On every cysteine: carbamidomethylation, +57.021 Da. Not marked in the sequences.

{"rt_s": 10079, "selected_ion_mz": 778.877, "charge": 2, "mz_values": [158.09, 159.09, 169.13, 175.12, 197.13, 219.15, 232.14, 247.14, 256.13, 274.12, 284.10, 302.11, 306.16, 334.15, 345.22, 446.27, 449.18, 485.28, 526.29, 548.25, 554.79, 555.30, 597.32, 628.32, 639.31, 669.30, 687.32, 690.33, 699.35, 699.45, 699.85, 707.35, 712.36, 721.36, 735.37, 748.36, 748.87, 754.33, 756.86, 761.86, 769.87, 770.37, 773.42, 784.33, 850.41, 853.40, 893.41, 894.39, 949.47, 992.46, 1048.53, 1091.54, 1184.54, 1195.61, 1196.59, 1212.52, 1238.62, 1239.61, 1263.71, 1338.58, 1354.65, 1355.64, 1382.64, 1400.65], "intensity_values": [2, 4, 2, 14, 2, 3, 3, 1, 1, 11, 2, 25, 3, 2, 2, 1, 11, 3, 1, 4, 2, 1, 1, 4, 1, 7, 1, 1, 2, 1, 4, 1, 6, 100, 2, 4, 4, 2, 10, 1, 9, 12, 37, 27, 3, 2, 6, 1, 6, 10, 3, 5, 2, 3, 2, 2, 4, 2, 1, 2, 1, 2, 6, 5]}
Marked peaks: y(1)-NH3 (158.09) | immonium W (159.09) | y(1) (175.12) | internal FV-CO (219.15) | y(2) (232.14) | internal FV (247.14) | a(2) (274.12) | b(2)-H2O (284.10) | b(2) (302.11) | internal WF-CO (306.16) | internal WF (334.15) | y(3) (345.22) | y(4) (446.27) | b(3) (449.18) | b(4) (548.25) | y(11)++ (554.79) | y(12)++ (628.32) | y(13)-H2O++ (712.36) | y(13)++ (721.36) | prec-H2O++ (769.87) | prec-NH3++ (770.37) | y(8) (773.42) | b(6) (784.33) | y(9)-NH3 (893.41) | y(11)-NH3 (1091.54) | a(11) (1184.54) | b(11) (1212.52) | y(12)-NH3 (1238.62) | b(13) (1382.64)
Putative IDs:
  DWFVVDAAGQTLGR + a sodium ion in place of a proton (+21.982 Da) (site open) (confidence 0.90)
From protein: Large ribosomal subunit protein uL13 (rplM, Q9HVY2) | Protein positions: 14-27 | Protein's organism: Pseudomonas aeruginosa

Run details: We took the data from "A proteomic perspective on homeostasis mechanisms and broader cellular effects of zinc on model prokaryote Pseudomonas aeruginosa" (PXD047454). The sample was taken from Pseudomonas aeruginosa PAO1. Experimental condition: material: cells; medium: M9 minimal medium; time: 16 h (mid-log phase). Proteolysis was carried out with trypsin. Instrument | Q Exactive.